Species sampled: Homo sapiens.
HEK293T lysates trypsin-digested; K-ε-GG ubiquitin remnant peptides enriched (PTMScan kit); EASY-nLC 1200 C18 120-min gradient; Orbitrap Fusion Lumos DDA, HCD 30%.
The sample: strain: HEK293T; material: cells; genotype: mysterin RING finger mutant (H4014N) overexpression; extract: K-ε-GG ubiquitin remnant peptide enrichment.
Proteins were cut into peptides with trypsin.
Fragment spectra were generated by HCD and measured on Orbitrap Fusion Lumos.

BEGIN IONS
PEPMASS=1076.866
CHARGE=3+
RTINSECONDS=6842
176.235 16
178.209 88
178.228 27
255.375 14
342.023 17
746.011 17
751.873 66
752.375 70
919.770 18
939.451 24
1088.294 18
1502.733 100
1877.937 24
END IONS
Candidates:
1) DLTKM(ox)GM(ox)IQLQNPSHPTGLLC(cam)K(gg)ANQMR - 0.55
2) something unlisted - 0.45
Observed mass: 3227.576 Da
Identified fragments: 1502.733 -> b13 | 751.873 -> b13^2 | 752.375 -> b13^2 M+1